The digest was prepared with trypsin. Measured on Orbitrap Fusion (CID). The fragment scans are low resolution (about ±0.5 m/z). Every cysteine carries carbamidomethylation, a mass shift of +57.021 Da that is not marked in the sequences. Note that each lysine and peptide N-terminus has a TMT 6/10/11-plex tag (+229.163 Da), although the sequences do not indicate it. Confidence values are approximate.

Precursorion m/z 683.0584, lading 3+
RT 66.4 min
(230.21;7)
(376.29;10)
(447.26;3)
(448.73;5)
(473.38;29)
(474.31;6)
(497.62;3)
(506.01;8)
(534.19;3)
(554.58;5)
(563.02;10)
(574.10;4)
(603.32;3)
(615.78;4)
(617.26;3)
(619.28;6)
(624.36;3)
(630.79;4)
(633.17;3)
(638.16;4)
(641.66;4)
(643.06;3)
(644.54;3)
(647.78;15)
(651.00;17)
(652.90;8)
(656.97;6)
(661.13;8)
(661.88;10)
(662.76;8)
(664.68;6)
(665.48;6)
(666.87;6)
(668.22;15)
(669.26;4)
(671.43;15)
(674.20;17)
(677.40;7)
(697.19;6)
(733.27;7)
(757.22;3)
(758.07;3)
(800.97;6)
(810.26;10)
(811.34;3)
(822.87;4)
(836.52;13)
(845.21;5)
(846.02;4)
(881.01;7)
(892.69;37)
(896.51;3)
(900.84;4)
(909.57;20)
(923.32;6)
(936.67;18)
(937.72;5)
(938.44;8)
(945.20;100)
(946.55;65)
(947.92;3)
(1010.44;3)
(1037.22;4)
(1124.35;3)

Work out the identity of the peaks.
b10^2+ = 836.52 | b5 = 810.26 | y1 = 376.29 | y5^2+ = 563.02 | y4^2+ or a3 = 506.01 | y10^2+ = 881.01 | y9^2+ = 800.97 | b6 = 923.32 | b4 = 697.19 | y6^2+ = 619.28 | b3 = 534.19 | b5 isotope = 811.34 | b2 = 447.26 | y3 = 896.51 | y4 = 1010.44

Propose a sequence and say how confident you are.
GCSYLLNNYKK - very high, 99%

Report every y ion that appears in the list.
y1, y3, y4, y5, y6, y9 and y10.